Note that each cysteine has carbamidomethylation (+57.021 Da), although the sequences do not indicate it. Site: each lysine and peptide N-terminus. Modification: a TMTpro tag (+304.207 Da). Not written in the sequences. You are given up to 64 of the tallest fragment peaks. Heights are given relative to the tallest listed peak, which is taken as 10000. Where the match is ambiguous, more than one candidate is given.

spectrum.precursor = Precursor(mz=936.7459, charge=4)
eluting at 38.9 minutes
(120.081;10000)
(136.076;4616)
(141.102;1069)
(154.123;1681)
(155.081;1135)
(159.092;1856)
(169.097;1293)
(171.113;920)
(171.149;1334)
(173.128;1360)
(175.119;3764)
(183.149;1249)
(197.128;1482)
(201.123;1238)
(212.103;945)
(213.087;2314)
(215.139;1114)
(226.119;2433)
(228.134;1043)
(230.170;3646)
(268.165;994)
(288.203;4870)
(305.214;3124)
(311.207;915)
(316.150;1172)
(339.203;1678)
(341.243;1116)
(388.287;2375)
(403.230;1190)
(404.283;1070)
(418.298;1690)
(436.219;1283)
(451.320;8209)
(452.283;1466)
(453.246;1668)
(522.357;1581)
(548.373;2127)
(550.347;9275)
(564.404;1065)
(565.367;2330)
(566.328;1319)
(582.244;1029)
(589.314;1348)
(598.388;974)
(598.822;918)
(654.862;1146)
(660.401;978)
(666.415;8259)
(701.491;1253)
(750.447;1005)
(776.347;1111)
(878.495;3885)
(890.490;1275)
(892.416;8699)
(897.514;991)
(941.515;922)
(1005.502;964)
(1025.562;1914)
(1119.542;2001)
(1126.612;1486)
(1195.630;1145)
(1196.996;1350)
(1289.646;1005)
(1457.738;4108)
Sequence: FLTPDFTSLDVLTFAGSGIPAGINIPNYDDLR
How sure: 0.90
Elemental formula: C166[13C]7H264N38[15N]2O52 | Share of listed intensity explained: 61% | Backbone bonds with an ion: 14 of 31 | Protein: Dipeptidyl peptidase 3 (Dpp3, Q99KK7) | Protein positions: 368-399 | Observed mass: 3742.954 Da
Fragment ions: {"120.081": "imm F", "136.076": "imm Y", "141.102": "internal PA-CO", "169.097": "internal PA", "171.113": "internal GI", "173.128": "internal SL-CO", "175.119": "y1", "197.128": "internal LT-H2O", "201.123": "internal SL", "212.103": "internal PN", "213.087": "internal PD", "215.139": "internal LT", "226.119": "internal PAG", "228.134": "internal IN", "268.165": "internal GIP", "288.203": "y2", "305.214": "whole tag", "316.150": "internal SLD", "339.203": "internal GIPA", "403.230": "y3", "452.283": "b1", "453.246": "internal PAGIN", "565.367": "b2", "566.328": "internal PAGINI", "666.415": "b3", "878.495": "b5", "892.416": "y7", "1005.502": "y8", "1025.562": "b6", "1119.542": "y9", "1126.612": "b7", "1195.630": "b8-H2O", "1289.646": "y11", "1457.738": "y13"}

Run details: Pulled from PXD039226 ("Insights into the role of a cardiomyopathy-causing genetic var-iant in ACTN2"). Sample origin: Mus musculus. E15.5 ventricular samples prepared and TMTpro 16-plex labelled with the EasyPep mini MS sample prep kit; LC-MS/MS on a Q Exactive HF; Proteome Discoverer 2.2 search against UniProt at 5% FDR. Recorded for this sample: strain: C57BL/6J; material: embryonic heart ventricle; time: embryonic day 15.5; multiplexed genotypes: wild type and homozygous Actn2 p.Met228Thr (6 each). Cleaved with trypsin. Measurements were performed with Q Exactive HF as the instrument.